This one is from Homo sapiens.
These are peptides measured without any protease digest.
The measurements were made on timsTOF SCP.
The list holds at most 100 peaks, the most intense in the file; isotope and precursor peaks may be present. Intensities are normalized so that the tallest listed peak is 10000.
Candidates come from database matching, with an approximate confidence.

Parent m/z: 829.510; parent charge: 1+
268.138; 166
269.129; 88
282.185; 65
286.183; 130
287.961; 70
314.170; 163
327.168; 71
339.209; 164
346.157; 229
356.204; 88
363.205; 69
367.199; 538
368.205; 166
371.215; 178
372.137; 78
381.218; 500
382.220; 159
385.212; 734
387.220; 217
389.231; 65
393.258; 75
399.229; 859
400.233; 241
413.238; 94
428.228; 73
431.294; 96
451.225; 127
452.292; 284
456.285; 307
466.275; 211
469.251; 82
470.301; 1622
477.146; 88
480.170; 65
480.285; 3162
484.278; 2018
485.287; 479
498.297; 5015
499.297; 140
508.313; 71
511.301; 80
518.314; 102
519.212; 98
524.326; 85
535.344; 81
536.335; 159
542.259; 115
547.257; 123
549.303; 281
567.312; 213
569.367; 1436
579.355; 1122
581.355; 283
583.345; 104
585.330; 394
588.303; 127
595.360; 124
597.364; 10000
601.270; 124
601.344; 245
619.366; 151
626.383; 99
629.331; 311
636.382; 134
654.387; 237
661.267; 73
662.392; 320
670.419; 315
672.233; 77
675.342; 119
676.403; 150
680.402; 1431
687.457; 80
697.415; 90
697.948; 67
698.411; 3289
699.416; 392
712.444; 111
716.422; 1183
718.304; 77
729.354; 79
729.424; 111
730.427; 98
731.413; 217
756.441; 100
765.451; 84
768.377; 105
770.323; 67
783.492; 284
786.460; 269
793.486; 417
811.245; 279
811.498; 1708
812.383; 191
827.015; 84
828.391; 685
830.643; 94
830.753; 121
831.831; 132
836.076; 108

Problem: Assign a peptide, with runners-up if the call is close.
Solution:
  LPTSVVTI (high)

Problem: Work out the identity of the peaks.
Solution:
597.364,b6
498.297,b5
698.411,b7
480.285,b5-H2O
484.278,PTSVV internal
811.498,precursor-H2O
470.301,a5
569.367,a6
680.402,b7-H2O
716.422,y7
579.355,b6-H2O
399.229,b4
385.212,PTSV internal
381.218,b4-H2O
485.287,PTSVV internal 13C
585.330,PTSVVT internal
699.416,b7 13C
670.419,a7
601.344,y6-H2O
400.233,b4 13C
387.220,TSVV internal
382.220,b4-H2O 13C
619.366,y6
499.297,b5 13C
518.314,y5
431.294,y4

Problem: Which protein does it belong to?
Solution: Spectrin beta chain, non-erythrocytic 1 (SPTBN1, Q01082), residues 2329 to 2336.